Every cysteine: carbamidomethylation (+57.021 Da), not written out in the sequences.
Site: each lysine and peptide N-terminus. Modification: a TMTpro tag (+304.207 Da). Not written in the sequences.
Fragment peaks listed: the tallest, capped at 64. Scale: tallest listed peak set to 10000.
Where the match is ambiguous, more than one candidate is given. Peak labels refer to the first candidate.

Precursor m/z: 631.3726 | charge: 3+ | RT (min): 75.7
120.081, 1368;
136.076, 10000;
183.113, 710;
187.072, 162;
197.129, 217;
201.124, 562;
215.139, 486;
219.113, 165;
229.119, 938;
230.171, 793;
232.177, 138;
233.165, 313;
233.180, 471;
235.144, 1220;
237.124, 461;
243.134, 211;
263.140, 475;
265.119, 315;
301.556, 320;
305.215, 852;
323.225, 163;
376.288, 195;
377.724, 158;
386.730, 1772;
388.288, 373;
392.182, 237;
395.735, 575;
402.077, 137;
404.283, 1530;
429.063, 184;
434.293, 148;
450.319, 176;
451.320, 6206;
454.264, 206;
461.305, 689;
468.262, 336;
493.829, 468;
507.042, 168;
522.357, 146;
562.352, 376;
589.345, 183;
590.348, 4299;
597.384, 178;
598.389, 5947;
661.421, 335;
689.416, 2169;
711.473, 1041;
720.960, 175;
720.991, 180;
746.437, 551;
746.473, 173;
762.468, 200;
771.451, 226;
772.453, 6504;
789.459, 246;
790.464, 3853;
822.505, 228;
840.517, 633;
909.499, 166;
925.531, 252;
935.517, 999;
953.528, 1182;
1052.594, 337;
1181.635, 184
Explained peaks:
451.320	y1 +K
598.389	y2 +F
711.473	y3 +L
840.517	y4 +E
404.283	b1 +V
461.305	b2 +G
590.348	b3 +E
689.416	b4 +V
790.464	b5 +T
953.528	b6 +Y
1052.594	b7 +V
1181.635	b8 +E
434.293	y1-NH3
822.505	y4-H2O
772.453	b5-H2O
935.517	b6-H2O
376.288	a1
562.352	a3
661.421	a4
762.468	a5
925.531	a6
183.113	VT-H2O internal
187.072	GE internal
201.124	VT internal
215.139	EL-CO internal
229.119	EV internal
235.144	YV-CO internal
237.124	TY-CO internal
243.134	EL internal
263.140	YV internal
265.119	TY internal
392.182	YVE internal
120.081	imm F
136.076	imm Y
305.215	tag ion
Rank 1: VGEVTYVELFK (confidence 0.99)
Modifications: only the fixed ones | Theoretical neutral mass: 1891.0952 Da

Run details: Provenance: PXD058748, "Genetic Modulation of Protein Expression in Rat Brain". Sample from Rattus norvegicus. Sample details: material: whole brain. Cleaved with trypsin. Recorded with HCD fragmentation (instrument: Orbitrap Fusion).